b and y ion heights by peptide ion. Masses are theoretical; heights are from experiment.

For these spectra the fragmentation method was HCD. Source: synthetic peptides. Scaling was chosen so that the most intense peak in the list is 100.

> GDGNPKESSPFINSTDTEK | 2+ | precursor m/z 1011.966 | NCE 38
147.113   43 y1
173.056   20 b2
230.077   14 b3
276.155   24 y2
344.120   32 b4
377.203   75 y3
441.173   20 b5
485.217   3 b10^2
492.230   49 y4
558.751   3 b11^2
569.268   10 b6
593.278   45 y5
615.293   3 b12^2
680.310   93 y6
698.310   40 b7
785.342   15 b8
791.883   9 y14^2
794.353   96 y7
840.410   32 y15^2
872.374   33 b9
907.437   39 y8
1054.505   15 y9
1116.496   31 b11
1151.558   100 y10
1229.580   11 b12
1238.590   32 y11
1325.622   36 y12
1454.665   26 y13
1582.760   3 y14

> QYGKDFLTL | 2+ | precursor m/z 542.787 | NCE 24
132.102   45 y1
233.150   100 y2
292.129   13 b2
346.234   4 y3
426.716   3 b7^2
477.246   23 b4
478.758   1 y8^2
493.302   3 y4
592.273   1 b5
608.329   2 y5
736.424   2 y6
739.341   3 b6
793.445   38 y7
852.425   23 b7
953.473   8 b8
956.509   8 y8

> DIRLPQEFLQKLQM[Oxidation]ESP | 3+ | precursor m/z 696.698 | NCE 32
116.071   100 y1
203.103   28 y2
229.118   3 b2
298.182   3 b5^2
362.211   7 b6^2
385.219   10 b3
426.732   18 b7^2
498.303   20 b4
500.267   14 b8^2
556.809   5 b9^2
595.356   1 b5
620.838   2 b10^2
723.415   14 b6
741.427   9 b12^2
805.457   7 b13^2
848.418   2 y7
852.457   29 b7
878.974   1 b14^2
930.488   2 y15^2
943.496   4 b15^2
976.477   2 y8
987.012   4 b16^2
999.526   16 b8
1089.561   1 y9
1112.610   9 b9
1240.668   10 b10

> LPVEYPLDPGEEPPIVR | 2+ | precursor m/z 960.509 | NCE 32
175.119   5 y1
211.144   19 b2
274.187   1 y2
310.213   9 b3
439.255   32 b4
484.324   1 y4
497.272   3 y9^2
581.377   35 y5
602.318   15 b5
659.854   5 y12^2
699.371   2 b6
710.420   6 y6
741.385   5 y13^2
896.484   2 y8
903.967   2 y16^2
927.482   7 b8
993.536   100 y9
1108.563   7 y10
1221.647   3 y11
1318.700   42 y12
1481.763   7 y13
1610.806   3 y14
1709.875   2 y15